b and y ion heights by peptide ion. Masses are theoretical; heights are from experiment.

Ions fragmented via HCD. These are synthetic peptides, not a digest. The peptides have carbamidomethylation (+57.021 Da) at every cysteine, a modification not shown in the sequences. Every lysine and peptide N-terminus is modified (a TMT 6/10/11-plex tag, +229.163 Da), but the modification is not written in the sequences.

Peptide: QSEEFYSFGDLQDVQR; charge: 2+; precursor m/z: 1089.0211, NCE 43
(175.119,0.82) y1
(303.178,0.19) y2
(358.229,0.66) b1
(402.246,1.00) y3
(445.261,0.27) b2
(517.273,0.10) y4
(574.303,0.36) b3
(645.331,0.04) y5
(703.346,0.50) b4
(758.416,0.40) y6
(850.414,0.26) b5
(873.442,0.02) y7
(930.464,0.03) y8
(1013.478,0.09) b6
(1077.532,0.03) y9
(1100.510,0.06) b7
(1164.564,0.03) y10
(1327.628,0.01) y11
(1419.627,0.03) b10
(1474.696,0.02) y12

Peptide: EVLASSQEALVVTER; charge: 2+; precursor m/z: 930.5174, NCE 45
(175.119,0.39) y1
(304.162,0.07) y2
(359.213,1.00) b1
(405.209,0.06) y3
(458.281,0.46) b2
(504.278,0.05) y4
(571.365,0.35) b3
(603.346,0.03) y5
(642.402,0.27) b4
(716.430,0.02) y6
(729.434,0.14) b5
(787.467,0.05) y7
(816.466,0.06) b6
(916.510,0.03) y8
(944.525,0.04) b7
(1073.568,0.06) b8
(1131.600,0.01) y10
(1144.605,0.03) b9
(1218.632,0.01) y11
(1289.670,0.01) y12

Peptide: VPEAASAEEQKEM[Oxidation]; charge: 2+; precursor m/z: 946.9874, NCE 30
(329.239,1.00) b1
(555.334,0.06) b3
(626.371,0.03) b4
(652.354,0.03) y3
(697.408,0.04) b5
(780.412,0.03) y4
(782.872,0.10) y12^2+
(784.440,0.02) b6
(799.943,0.06) b11^2+
(855.477,0.01) b7
(864.464,0.11) b12^2+
(909.455,0.02) y5
(984.520,0.03) b8
(1038.497,0.01) y6
(1109.535,0.02) y7
(1113.562,0.01) b9
(1196.567,0.03) y8
(1267.604,0.01) y9
(1338.641,0.01) y10
(1564.736,0.05) y12